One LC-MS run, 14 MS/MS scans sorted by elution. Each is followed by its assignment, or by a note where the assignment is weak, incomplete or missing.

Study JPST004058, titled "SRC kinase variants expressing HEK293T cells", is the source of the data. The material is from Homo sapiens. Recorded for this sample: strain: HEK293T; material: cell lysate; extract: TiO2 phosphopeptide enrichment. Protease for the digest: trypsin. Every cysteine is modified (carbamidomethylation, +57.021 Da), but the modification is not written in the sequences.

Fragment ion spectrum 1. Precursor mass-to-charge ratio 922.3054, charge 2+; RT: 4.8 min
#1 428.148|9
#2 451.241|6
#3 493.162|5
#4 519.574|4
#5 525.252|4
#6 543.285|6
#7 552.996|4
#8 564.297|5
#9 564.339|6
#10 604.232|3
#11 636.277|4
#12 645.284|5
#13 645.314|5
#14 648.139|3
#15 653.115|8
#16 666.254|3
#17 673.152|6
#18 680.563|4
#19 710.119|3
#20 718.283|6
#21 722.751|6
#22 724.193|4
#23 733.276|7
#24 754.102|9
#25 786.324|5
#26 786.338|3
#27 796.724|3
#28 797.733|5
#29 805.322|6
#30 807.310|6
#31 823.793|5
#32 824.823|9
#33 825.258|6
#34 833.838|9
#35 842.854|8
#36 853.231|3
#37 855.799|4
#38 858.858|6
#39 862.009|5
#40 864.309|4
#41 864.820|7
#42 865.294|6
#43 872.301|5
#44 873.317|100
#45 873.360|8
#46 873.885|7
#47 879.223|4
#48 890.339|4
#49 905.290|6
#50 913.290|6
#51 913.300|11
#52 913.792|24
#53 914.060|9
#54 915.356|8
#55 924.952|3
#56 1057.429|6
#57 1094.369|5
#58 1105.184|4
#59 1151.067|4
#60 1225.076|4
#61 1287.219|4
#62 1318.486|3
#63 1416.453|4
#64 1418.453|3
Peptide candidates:
  CEGKEEEEET[Phospho]DGS[Phospho]GK: 90%
Modified residues: phosphorylation on T10 and phosphorylation on S13; Elemental formula: C64H104N18O39P2S; Theoretical neutral mass: 1842.5904 Da; Species: Homo sapiens
Peak labels:
| m/z | ion |
|---|---|
| 428.15 | y4 |
| 724.19 | y6 |
| 853.23 | y7 |
| 604.23 | b5 |
| 733.28 | b6 |
| 1416.45 | b11 |
| 1318.49 | b11-H3PO4 |
| 873.32 | p-H3PO4^2 |
| 913.30 | p-H2O^2 |
| 913.79 | p-NH3^2 |

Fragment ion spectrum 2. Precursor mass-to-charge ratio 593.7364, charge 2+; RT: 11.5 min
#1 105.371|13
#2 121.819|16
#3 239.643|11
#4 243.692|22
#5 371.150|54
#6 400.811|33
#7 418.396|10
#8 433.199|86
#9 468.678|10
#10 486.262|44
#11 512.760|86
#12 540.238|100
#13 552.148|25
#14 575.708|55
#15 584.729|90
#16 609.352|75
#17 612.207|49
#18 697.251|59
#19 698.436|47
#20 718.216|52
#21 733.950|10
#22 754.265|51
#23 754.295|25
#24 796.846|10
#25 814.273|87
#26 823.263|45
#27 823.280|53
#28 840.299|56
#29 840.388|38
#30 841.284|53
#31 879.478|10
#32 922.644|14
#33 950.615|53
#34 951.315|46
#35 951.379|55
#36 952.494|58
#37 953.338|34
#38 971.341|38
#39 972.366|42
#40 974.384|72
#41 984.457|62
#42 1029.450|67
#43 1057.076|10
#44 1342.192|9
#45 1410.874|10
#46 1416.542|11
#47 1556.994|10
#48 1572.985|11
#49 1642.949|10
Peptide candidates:
  LNS[Phospho]MPMEER: 60%
Peak labels:
| m/z | ion |
|---|---|
| 433.20 | y3 |
| 754.27 | b6 |
| 584.73 | p-H2O^2 |

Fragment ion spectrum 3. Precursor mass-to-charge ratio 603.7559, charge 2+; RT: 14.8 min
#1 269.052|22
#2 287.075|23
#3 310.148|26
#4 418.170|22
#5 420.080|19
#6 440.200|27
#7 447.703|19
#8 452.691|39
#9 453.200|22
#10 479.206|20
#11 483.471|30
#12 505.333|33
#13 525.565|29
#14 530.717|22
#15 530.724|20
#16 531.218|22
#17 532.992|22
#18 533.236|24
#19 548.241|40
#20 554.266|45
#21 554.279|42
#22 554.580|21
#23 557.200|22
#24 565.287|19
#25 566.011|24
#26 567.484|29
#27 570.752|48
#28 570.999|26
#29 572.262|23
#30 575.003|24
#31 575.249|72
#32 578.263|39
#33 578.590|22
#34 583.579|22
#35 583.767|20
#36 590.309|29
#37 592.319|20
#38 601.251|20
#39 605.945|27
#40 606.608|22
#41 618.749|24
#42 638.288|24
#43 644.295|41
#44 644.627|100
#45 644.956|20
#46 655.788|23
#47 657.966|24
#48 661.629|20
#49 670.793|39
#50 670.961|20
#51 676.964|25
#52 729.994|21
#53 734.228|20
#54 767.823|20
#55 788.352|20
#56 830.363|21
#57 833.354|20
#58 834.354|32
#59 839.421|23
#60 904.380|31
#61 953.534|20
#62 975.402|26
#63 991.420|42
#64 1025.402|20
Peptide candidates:
  GASSAY[Phospho]LENSK: 90%
  GASSAYLENS[Phospho]K: 5%
Same sequence; the site is what is uncertain.
Modified residues: phosphorylation on Y6; Elemental formula: C47H76N13O22P; Theoretical neutral mass: 1205.4965 Da; Species: Homo sapiens
Peak labels for the leading candidate:
| m/z | ion |
|---|---|
| 590.31 | y5 |
| 833.35 | y6 |
| 904.38 | y7 |
| 452.69 | y7^2 |
| 991.42 | y8 |
| 575.25 | y10^2 |
| 530.72 | y9-H2O^2 |
| 531.22 | y9-NH3^2 |

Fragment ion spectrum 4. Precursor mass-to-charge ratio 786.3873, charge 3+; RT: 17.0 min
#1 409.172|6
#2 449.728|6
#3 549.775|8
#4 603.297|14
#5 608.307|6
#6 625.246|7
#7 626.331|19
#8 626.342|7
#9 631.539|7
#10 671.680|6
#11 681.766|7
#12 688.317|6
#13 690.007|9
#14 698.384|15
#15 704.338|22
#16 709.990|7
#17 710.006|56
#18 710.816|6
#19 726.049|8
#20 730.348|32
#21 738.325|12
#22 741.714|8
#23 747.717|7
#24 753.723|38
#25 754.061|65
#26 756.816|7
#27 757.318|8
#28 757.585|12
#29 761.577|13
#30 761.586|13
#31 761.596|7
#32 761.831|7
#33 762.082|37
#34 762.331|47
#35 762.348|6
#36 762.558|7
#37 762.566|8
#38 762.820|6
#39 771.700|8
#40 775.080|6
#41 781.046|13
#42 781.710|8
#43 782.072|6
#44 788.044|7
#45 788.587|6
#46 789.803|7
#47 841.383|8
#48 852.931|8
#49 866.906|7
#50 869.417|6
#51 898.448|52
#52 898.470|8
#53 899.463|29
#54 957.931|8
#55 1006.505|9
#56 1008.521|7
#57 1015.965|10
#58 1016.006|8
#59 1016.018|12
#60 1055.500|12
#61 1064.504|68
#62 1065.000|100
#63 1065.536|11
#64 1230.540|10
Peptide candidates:
  TKPTQAAGPSS[Phospho]PQKPPTPEETK: 60%
  TKPTQAAGPS[Phospho]SPQKPPTPEETK: 25%
Same sequence; the site is what is uncertain.
Species: Homo sapiens
Peak labels for the leading candidate:
| m/z | ion |
|---|---|
| 603.30 | y5 |
| 704.34 | y6 |
| 898.45 | y8 |
| 449.73 | y8^2 |
| 626.33 | y11^2 |
| 1015.97 | y19^2 |
| 1064.50 | y20^2 |
| 710.01 | y20^3 |
| 698.38 | b7 |
| 730.35 | b14^2 |
| 1055.50 | b20^2 |
| 1008.52 | b11-H3PO4 |
| 869.42 | b17-NH3^2 |
| 1006.51 | b20-H3PO4^2 |
| 753.72 | p-H3PO4^3 |
| 754.06 | p-H3PO4^3 M+1 |
| 1065.00 | y20^2 M+1 |

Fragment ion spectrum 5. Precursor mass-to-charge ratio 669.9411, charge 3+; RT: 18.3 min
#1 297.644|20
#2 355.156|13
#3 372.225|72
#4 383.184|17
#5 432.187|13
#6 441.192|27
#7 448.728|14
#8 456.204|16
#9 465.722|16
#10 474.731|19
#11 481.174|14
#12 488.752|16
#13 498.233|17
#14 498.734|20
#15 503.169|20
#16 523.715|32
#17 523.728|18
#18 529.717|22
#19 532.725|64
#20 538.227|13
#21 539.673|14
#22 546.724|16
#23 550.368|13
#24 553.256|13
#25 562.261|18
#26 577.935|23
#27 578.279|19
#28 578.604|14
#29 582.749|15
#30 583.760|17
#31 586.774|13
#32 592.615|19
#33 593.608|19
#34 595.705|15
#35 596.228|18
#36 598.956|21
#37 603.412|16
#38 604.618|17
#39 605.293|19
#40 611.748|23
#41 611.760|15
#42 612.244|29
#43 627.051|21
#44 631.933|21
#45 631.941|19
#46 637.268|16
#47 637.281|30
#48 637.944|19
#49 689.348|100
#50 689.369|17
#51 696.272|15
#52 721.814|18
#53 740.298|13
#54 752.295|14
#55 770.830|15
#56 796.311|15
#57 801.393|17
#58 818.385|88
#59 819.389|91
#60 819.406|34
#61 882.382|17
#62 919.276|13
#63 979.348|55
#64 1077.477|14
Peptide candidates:
  S[Phospho]RPTSEGS[Phospho]DIESTEPQK: 30%
  SRPTS[Phospho]EGS[Phospho]DIESTEPQK: 30%
  SRPT[Phospho]SEGS[Phospho]DIESTEPQK: 15%
  S[Phospho]RPTS[Phospho]EGSDIESTEPQK: 10%
Same sequence; the site is what is uncertain.
Peak labels for the leading candidate:
| m/z | ion |
|---|---|
| 372.23 | y3 |
| 689.35 | y6 |
| 818.39 | y7 |
| 595.71 | b10^2 |
| 586.77 | y11-H3PO4^2 |
| 979.35 | b9-H3PO4 |
| 546.72 | b10-H3PO4^2 |
| 637.28 | p-H3PO4^3 |
| 819.39 | y7 M+1 |

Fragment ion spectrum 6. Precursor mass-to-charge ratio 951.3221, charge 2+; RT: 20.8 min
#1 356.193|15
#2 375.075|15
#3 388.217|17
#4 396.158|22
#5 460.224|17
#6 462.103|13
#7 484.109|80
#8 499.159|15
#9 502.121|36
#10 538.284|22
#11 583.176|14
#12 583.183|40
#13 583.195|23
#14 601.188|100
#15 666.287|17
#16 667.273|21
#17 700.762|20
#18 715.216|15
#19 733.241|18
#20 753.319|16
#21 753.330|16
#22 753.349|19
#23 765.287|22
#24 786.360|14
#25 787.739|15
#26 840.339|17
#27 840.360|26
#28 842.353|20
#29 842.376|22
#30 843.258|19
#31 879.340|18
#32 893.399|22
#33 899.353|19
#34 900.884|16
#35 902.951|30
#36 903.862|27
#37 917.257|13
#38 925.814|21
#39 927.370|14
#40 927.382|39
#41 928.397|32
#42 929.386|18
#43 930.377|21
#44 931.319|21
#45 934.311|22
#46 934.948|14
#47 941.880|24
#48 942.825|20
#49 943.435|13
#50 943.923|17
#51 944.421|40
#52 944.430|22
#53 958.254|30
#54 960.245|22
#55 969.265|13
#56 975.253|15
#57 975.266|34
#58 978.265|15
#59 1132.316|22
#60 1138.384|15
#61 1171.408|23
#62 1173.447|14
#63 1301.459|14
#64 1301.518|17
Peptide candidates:
  EY[Phospho]EVMY[Phospho]SSSCETTR: 99%
Modified residues: phosphorylation on Y2 and phosphorylation on Y6; Elemental formula: C71H110N18O35P2S2; Theoretical neutral mass: 1900.6298 Da; Species: Homo sapiens
Peak labels:
| m/z | ion |
|---|---|
| 666.29 | y5 |
| 753.32 | y6 |
| 840.36 | y7 |
| 927.38 | y8 |
| 1301.46 | y10 |
| 700.76 | y11^2 |
| 765.29 | y12^2 |
| 502.12 | b3 |
| 601.19 | b4 |
| 975.27 | b6 |
| 484.11 | b3-H2O |
| 583.18 | b4-H2O |

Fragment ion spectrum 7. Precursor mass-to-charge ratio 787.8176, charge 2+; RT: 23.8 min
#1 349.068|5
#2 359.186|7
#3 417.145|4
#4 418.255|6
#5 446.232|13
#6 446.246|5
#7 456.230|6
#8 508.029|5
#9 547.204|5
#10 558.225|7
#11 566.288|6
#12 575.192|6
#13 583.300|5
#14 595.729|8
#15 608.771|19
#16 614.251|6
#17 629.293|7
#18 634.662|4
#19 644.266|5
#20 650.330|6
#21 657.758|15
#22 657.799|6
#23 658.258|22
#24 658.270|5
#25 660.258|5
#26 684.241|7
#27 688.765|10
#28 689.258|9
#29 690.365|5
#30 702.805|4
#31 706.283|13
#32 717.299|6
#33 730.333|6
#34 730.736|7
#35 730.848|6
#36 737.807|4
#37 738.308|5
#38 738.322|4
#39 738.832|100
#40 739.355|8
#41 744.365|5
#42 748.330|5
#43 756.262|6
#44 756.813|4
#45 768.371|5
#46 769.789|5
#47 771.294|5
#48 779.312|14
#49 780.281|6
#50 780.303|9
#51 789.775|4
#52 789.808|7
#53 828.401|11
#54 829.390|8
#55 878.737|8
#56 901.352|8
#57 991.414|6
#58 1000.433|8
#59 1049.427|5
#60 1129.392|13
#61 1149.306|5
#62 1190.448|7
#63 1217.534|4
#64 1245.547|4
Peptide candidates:
  YPS[Phospho]FGDASSHPSSR: 50%
  YPSFGDASS[Phospho]HPSSR: 20%
  YPSFGDAS[Phospho]SHPSSR: 15%
Same sequence; the site is what is uncertain.
Species: Homo sapiens
Peak labels for the leading candidate:
| m/z | ion |
|---|---|
| 446.23 | y4 |
| 583.30 | y5 |
| 828.40 | y8 |
| 1000.43 | y10 |
| 657.76 | y12^2 |
| 706.28 | y13^2 |
| 575.19 | b4 |
| 1129.39 | b10 |
| 739.36 | y7-H2O |
| 608.77 | y12-H3PO4^2 |
| 738.83 | p-H3PO4^2 |
| 779.31 | p-NH3^2 |
| 658.26 | y12^2 M+1 |

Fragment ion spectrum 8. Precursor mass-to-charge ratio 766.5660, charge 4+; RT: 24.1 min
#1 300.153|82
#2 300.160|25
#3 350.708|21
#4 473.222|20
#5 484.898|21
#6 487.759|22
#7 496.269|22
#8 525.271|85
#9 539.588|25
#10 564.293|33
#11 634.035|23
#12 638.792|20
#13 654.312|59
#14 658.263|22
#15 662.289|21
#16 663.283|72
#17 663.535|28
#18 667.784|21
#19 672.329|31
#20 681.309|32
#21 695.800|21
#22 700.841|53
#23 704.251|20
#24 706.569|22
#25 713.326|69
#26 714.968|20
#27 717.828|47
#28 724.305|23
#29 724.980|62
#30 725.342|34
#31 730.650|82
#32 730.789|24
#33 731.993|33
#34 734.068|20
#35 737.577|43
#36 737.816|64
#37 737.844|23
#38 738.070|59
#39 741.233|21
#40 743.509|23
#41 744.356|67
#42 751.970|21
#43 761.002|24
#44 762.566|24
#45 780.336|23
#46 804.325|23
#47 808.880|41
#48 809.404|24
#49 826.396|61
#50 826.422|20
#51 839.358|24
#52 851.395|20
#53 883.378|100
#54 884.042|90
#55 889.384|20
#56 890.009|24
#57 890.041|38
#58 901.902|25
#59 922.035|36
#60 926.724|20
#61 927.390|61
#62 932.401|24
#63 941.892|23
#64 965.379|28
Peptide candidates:
  VAEPGAEATS[Phospho]S[Phospho]TGEESGSEHPPAVPMHNK: 35%
  VAEPGAEATSS[Phospho]T[Phospho]GEESGSEHPPAVPMHNK: 20%
  VAEPGAEATS[Phospho]ST[Phospho]GEESGSEHPPAVPMHNK: 15%
  VAEPGAEAT[Phospho]S[Phospho]STGEESGSEHPPAVPMHNK: 5%
Same sequence; the site is what is uncertain.
Peak labels for the leading candidate:
| m/z | ion |
|---|---|
| 564.29 | y10^2 |
| 672.33 | y12^2 |
| 700.84 | y13^2 |
| 744.36 | y14^2 |
| 808.88 | y15^2 |
| 539.59 | y15^3 |
| 901.90 | y17^2 |
| 922.04 | y26^3 |
| 300.15 | b3 |
| 525.27 | b6 |
| 654.31 | b7 |
| 725.34 | b8 |
| 826.40 | b9 |

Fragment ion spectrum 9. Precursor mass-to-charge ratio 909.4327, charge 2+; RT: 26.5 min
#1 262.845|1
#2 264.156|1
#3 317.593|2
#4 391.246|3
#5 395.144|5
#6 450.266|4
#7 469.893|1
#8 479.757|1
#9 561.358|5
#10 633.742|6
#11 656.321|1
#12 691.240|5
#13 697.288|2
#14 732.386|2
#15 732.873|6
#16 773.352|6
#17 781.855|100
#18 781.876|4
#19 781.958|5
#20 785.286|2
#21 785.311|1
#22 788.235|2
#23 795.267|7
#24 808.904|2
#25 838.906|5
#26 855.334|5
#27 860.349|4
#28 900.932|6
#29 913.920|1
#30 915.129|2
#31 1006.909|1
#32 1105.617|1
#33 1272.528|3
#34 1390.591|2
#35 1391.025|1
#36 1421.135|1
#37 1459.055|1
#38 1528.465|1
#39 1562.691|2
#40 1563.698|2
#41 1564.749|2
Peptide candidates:
  AAIPPPVY[Phospho]EEQDRPR: 60%
Peak labels:
| m/z | ion |
|---|---|
| 1562.69 | y12 |
| 781.86 | y12^2 |
| 450.27 | b5 |
| 1390.59 | b12 |
| 773.35 | y12-NH3^2 |
| 900.93 | p-NH3^2 |
| 1563.70 | y12 M+1 |

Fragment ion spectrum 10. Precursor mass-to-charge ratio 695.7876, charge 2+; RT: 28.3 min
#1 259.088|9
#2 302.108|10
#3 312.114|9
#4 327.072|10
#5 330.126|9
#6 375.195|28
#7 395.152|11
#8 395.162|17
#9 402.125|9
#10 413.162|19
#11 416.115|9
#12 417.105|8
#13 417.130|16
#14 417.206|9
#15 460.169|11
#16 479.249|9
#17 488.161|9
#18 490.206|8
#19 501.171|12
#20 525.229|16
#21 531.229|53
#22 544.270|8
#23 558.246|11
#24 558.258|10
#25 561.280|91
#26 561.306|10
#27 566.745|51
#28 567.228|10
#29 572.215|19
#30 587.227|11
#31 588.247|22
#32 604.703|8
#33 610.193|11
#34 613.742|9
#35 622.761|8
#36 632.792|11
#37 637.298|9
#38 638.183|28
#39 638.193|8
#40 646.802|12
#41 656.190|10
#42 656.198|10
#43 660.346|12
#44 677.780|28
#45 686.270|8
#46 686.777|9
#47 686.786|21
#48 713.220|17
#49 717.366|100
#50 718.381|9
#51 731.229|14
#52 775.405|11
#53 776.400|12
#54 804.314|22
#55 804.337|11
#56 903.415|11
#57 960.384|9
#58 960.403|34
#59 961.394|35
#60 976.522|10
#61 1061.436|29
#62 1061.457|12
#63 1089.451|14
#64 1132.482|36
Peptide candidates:
  EEATY[Phospho]GVWAER: 99%
Modified residues: phosphorylation on Y5; Elemental formula: C58H84N15O23P; Theoretical neutral mass: 1389.5602 Da; Species: Homo sapiens
Peak labels:
| m/z | ion |
|---|---|
| 375.20 | y3 |
| 561.28 | y4 |
| 660.35 | y5 |
| 717.37 | y6 |
| 960.40 | y7 |
| 1061.44 | y8 |
| 531.23 | y8^2 |
| 1132.48 | y9 |
| 566.75 | y9^2 |
| 259.09 | b2 |
| 330.13 | b3 |
| 731.23 | b6 |
| 622.76 | y10-NH3^2 |
| 312.11 | b3-H2O |
| 413.16 | b4-H2O |
| 656.20 | b5-H2O |
| 713.22 | b6-H2O |
| 646.80 | p-H3PO4^2 |
| 686.79 | p-H2O^2 |
| 501.17 | int TY[Phospho]GV |

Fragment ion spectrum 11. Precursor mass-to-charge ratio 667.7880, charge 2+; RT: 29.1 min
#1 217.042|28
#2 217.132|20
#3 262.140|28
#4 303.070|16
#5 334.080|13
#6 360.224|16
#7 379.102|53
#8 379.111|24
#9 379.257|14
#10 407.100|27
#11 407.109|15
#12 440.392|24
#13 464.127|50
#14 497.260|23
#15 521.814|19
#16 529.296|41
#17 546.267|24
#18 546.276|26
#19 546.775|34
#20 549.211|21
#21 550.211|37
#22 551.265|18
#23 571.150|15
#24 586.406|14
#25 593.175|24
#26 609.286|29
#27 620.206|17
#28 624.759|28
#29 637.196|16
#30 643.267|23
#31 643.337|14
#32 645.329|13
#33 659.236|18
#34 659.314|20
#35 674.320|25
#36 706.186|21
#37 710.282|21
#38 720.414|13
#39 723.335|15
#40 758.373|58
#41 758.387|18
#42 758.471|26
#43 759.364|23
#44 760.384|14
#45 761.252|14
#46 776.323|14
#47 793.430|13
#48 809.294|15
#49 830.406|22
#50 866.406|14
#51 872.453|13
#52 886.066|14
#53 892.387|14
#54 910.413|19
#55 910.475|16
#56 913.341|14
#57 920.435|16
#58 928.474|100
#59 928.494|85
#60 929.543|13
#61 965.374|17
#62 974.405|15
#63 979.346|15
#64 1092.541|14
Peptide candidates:
  YY[Phospho]GINDPVADK: 85%
  Y[Phospho]YGINDPVADK: 15%
Same sequence; the site is what is uncertain.
Modified residues: phosphorylation on Y2; Elemental formula: C57H84N13O22P; Theoretical neutral mass: 1333.5591 Da; Species: Homo sapiens
Peak labels for the leading candidate:
| m/z | ion |
|---|---|
| 262.14 | y2 |
| 529.30 | y5 |
| 758.37 | y7 |
| 928.47 | y9 |
| 407.10 | b2 |
| 464.13 | b3 |
| 910.48 | y9-H2O |
| 379.10 | a2 |

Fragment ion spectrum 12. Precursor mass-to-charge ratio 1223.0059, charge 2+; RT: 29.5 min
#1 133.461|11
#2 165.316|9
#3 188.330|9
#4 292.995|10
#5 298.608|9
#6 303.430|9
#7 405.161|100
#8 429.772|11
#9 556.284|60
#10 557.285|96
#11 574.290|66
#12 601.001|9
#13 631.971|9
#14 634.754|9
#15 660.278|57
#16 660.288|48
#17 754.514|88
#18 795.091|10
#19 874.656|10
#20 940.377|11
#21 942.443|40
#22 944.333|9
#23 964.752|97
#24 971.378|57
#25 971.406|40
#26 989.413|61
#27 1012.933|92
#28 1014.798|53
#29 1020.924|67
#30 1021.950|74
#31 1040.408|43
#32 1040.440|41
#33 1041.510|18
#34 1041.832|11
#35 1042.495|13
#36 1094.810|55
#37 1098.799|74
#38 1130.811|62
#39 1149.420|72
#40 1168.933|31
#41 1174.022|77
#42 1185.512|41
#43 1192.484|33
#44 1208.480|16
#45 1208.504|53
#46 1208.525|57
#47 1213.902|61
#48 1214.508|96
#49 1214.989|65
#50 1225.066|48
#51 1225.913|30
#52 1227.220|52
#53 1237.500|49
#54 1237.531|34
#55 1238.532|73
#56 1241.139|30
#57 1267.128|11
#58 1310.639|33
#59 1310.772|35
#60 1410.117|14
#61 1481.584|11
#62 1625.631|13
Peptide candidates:
  ETSSPGTDDVFTPAPSDS[Phospho]PSSQR: 65%
  ETSSPGTDDVFTPAPS[Phospho]DSPSSQR: 10%
  ETSSPGTDDVFTPAPSDSPS[Phospho]SQR: 5%
  ETSSPGTDDVFTPAPSDSPSS[Phospho]QR: 5%
Same sequence; the site is what is uncertain.
Species: Homo sapiens
Peak labels for the leading candidate:
| m/z | ion |
|---|---|
| 574.29 | y5 |
| 1040.41 | y9 |
| 1208.50 | y11 |
| 1020.92 | y19^2 |
| 405.16 | b4 |
| 660.29 | b7 |
| 989.41 | b10 |
| 1237.53 | b12 |
| 556.28 | y5-H2O |
| 942.44 | y9-H3PO4 |
| 971.41 | b10-H2O |
| 1174.02 | p-H3PO4^2 |
| 1214.51 | p-NH3^2 |

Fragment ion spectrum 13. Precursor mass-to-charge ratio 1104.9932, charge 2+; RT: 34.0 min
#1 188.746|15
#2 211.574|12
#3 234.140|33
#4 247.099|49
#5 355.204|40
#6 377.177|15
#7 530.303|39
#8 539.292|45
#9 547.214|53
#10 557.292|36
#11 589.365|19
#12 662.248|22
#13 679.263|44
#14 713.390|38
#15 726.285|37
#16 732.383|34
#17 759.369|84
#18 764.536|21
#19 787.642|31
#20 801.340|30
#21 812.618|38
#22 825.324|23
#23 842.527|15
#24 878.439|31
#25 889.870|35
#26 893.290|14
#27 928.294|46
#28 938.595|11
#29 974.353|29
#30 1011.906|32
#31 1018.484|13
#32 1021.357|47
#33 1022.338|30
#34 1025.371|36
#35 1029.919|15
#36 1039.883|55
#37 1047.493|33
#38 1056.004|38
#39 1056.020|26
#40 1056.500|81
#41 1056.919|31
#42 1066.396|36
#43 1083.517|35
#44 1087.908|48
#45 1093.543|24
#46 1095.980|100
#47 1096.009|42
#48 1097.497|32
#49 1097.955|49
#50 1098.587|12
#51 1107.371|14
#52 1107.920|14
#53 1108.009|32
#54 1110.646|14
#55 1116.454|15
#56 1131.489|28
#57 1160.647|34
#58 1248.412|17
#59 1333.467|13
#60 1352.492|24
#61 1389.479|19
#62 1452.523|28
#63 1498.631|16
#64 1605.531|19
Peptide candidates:
  RTPSLS[Phospho]S[Phospho]LNSQDSSIEISK: 25%
  RT[Phospho]PSLS[Phospho]SLNSQDSSIEISK: 15%
  RTPS[Phospho]LS[Phospho]SLNSQDSSIEISK: 15%
  RT[Phospho]PS[Phospho]LSSLNSQDSSIEISK: 10%
Same sequence; the site is what is uncertain.
Peak labels for the leading candidate:
| m/z | ion |
|---|---|
| 234.14 | y2 |
| 589.37 | y5 |
| 878.44 | y8 |
| 1093.54 | y10 |
| 355.20 | b3 |
| 1116.45 | b9 |
| 1018.48 | b9-H3PO4 |
| 1056.00 | p-H3PO4^2 |
| 1095.98 | p-H2O^2 |
| 1056.50 | p-H3PO4^2 M+1 |

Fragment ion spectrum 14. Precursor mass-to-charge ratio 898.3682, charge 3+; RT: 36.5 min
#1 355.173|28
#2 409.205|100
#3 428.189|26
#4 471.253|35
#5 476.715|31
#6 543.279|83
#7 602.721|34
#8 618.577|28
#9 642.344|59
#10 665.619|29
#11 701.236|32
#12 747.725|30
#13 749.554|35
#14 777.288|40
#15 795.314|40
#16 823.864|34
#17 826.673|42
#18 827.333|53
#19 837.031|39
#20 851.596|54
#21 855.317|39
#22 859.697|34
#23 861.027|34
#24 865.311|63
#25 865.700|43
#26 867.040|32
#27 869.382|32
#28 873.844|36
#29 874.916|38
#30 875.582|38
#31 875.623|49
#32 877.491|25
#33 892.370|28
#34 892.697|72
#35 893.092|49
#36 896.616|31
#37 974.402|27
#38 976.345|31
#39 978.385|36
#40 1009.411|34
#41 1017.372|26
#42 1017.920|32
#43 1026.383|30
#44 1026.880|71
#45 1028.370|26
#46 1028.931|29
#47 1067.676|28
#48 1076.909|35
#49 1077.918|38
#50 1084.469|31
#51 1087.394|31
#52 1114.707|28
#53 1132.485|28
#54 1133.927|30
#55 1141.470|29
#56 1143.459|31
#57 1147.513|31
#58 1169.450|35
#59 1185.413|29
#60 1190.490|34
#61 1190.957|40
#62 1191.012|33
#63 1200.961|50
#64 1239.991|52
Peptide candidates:
  NTVDLVTTCHIHS[Phospho]SS[Phospho]DDEIDFK: 20%
  NTVDLVTTCHIHS[Phospho]S[Phospho]SDDEIDFK: 15%
  NTVDLVTTCHIHSS[Phospho]S[Phospho]DDEIDFK: 15%
Same sequence; the site is what is uncertain.
Peak labels for the leading candidate:
| m/z | ion |
|---|---|
| 409.21 | y3 |
| 1026.38 | y16^2 |
| 826.67 | y20^3 |
| 543.28 | b5 |
| 642.34 | b6 |
| 602.72 | y10-H3PO4^2 |
| 1017.37 | y16-H2O^2 |
| 1190.49 | y20-H3PO4^2 |
| 1133.93 | b19-H2O^2 |
| 865.70 | p-H3PO4^3 |
| 892.37 | p-H2O^3 |
| 892.70 | p-NH3^3 |
| 1026.88 | y16^2 M+1 |